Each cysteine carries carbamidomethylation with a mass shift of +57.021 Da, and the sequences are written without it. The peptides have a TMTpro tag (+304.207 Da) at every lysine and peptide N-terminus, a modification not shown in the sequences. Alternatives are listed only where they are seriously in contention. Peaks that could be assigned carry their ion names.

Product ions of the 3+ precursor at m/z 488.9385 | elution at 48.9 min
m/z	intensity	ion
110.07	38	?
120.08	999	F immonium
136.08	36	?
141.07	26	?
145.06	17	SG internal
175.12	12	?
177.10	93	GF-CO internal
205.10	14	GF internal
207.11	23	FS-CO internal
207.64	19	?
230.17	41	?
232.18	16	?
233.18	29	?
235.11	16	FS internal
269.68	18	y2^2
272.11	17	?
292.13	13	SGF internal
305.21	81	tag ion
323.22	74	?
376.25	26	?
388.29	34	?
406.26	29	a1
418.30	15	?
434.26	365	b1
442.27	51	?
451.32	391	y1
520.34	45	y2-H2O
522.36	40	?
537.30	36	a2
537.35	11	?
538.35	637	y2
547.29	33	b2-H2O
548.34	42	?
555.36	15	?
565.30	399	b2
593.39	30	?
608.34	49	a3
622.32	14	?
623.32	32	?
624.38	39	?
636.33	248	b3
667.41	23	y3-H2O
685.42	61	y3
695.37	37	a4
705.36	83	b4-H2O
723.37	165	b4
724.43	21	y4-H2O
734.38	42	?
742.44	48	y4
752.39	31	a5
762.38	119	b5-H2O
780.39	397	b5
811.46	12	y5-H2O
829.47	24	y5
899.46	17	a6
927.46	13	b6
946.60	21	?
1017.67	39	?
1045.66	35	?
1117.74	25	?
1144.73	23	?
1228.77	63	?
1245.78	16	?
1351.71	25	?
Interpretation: EMASGFSK
Assignment confidence: 99%
Error: -0.2 ppm
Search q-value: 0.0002

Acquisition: The sample comes from Rattus norvegicus. Conditions of this sample: material: hippocampus; time: aged (70 weeks old at start); tmt mix: ethanol gavage and water gavage rats; fraction: 17. The protease here was trypsin. The mass spectrometer used for acquisition was Q Exactive HF.